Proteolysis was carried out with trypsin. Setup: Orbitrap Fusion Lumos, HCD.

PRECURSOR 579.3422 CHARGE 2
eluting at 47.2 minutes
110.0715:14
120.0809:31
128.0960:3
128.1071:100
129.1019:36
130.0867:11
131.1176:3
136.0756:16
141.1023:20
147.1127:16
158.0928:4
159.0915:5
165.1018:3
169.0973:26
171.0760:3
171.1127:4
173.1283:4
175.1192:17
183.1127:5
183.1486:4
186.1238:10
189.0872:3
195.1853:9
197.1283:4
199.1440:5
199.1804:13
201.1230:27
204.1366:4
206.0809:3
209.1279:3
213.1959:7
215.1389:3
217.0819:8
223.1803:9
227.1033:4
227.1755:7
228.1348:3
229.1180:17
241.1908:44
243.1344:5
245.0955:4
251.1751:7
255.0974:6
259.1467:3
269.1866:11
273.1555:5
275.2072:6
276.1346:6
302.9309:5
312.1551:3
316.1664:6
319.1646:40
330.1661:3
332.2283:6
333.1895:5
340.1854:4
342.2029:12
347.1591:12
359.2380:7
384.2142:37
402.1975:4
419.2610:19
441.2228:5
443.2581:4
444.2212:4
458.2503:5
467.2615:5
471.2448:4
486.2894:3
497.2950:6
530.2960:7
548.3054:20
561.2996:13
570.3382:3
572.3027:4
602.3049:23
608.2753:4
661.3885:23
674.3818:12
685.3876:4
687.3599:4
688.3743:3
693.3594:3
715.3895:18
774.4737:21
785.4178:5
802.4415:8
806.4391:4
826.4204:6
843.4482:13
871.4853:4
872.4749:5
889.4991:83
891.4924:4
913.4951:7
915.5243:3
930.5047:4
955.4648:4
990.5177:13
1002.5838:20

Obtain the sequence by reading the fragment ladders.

The precursor m/z of 579.3422 at charge 2+ translates to a neutral mass of 1156.670 Da.

y series (read from the C-terminus; start 19.018, water plus a proton):
y1 147.1127: +128.0949 = K
y2 275.2072: +128.0945 = K
y3 332.2283: +57.0211 = G
y4 419.2610: +87.0327 = S
y5 548.3054: +129.0444 = E
y6 661.3885: +113.0831 = L/I
y7 774.4737: +113.0852 = L/I
y8 889.4991: +115.0254 = D
y9 1002.5838: +113.0847 = L/I
From the last y ion to the intact peptide (MH+): 155.09 = L/I with the terminal +42.01

Starting from a proton (1.007), the b series reads from the N-terminus:
b ion 269.1866: +268.1793 = an unread stretch
b ion 384.2142: +115.0276 = D
b ion 497.2950: +113.0808 = L/I

Peptide matched to the spectrum: [Acetyl]-ILDLIESGKK, computed mass 1156.670 Da. The ladders do not distinguish L from I.

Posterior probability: 0.85
What each peak is: [(128.1071, "a(1)"), (129.1019, "y(1)-18"), (130.0867, "y(1)-17"), (147.1127, "y(1)"), (186.1238, "GK internal"), (189.0872, "ES-28 internal"), (199.1804, "LI-28 internal"), (201.1230, "LD-28 internal"), (215.1389, "IE-28 internal"), (217.0819, "ES internal"), (227.1755, "LI internal"), (229.1180, "LD internal"), (241.1908, "a(2)"), (243.1344, "IE internal"), (251.1751, "b(2)-18"), (269.1866, "b(2)"), (273.1555, "SGK internal"), (275.2072, "y(2)"), (312.1551, "IES-18 internal"), (330.1661, "IES internal"), (332.2283, "y(3)"), (342.2029, "LDL internal"), (384.2142, "b(3)"), (402.1975, "ESGK internal"), (419.2610, "y(4)"), (471.2448, "DLIE internal"), (497.2950, "b(4)"), (530.2960, "y(5)-18"), (548.3054, "y(5)"), (570.3382, "precursor-18(2+)"), (661.3885, "y(6)"), (774.4737, "y(7)"), (871.4853, "y(8)-18"), (872.4749, "y(8)-17"), (889.4991, "y(8)"), (1002.5838, "y(9)")]